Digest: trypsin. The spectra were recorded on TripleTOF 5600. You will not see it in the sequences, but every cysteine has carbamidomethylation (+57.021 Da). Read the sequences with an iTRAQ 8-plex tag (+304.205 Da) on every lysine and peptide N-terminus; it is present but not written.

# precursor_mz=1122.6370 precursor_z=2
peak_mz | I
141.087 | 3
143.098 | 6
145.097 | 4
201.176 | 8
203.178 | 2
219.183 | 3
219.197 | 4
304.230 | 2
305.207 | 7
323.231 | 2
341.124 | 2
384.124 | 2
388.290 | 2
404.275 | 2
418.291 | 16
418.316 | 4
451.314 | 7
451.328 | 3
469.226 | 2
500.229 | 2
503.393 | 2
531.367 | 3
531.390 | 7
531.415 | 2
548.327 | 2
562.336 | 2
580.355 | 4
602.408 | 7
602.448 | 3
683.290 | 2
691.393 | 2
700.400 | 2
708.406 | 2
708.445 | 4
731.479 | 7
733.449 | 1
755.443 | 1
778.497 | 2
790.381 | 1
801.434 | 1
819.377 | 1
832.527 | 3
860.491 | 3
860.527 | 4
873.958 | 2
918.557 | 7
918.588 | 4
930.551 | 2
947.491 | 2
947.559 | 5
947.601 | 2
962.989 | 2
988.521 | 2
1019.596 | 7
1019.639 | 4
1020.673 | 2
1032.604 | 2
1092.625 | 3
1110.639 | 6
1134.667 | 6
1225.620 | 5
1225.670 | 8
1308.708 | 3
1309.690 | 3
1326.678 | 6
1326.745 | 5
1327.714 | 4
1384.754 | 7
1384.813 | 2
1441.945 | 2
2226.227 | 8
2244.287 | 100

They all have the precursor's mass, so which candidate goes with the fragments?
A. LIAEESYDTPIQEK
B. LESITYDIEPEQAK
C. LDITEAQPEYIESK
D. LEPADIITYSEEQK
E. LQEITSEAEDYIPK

A.

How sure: firm, 99%
Ions assigned: 451.31 y1 | 580.36 y2 | 708.41 y3 | 918.56 y5 | 1019.60 y6 | 418.29 b1 | 531.39 b2 | 602.41 b3 | 860.49 b5 | 1225.62 b8 | 1326.68 b9 | 562.34 y2-H2O | 691.39 y3-NH3 | 503.39 a2 | 305.21 cleaved tag